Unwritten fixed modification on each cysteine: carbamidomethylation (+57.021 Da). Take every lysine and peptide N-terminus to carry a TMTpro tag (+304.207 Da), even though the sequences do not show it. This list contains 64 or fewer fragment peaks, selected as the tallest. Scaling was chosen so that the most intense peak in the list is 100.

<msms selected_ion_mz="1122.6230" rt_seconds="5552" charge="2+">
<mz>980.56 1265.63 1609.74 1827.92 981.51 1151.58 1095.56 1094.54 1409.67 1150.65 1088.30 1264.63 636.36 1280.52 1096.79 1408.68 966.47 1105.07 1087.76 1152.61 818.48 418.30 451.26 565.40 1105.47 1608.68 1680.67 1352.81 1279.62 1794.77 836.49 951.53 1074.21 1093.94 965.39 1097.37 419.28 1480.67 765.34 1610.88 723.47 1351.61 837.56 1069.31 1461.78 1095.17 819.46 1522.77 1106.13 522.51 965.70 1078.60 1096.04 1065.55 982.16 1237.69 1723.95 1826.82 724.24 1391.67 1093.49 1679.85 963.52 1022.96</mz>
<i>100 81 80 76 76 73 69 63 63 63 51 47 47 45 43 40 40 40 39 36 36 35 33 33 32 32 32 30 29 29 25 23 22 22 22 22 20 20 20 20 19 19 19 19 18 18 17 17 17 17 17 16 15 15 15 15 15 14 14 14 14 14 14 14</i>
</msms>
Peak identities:
- 418.30: b1
- 451.26: y1
- 522.51: y2
- 565.40: b2
- 636.36: y3 or b3
- 723.47: b4
- 765.34: y4
- 818.48: b5-H2O
- 819.46: b5-H2O 13C
- 836.49: b5
- 963.52: y6-NH3
- 965.39: b6
- 980.56: y6
- 981.51: y6 13C
- 1093.49: y7
- 1094.54: b7
- 1150.65: y8
- 1151.58: b8
- 1152.61: b8 13C
- 1264.63: b9
- 1279.62: y9
- 1351.61: b10
- 1391.67: y10-NH3
- 1408.68: y10
- 1461.78: b11-H2O
- 1608.68: y12 or b12
- 1679.85: y13
- 1826.82: y14
Rank 1: IFASIEEGISQENAK, confident
Chemical formula: C87[13C]14H164N20[15N]4O32; Theoretical neutral mass: 2243.2295 Da; Explained intensity: 46%; Backbone bonds with an ion: 12 of 14; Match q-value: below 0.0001; Order taken from the database: A3-S4, E12-N13

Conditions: Sample from Streptomyces formicae. Recorded for this sample: material: whole-cell biomass; medium: SFM agar; time: 5 days growth. The digestion used trypsin. For these measurements the instrument was Orbitrap Eclipse and fragmentation was done by CID. MS2 resolution: low (0.5 m/z tolerance).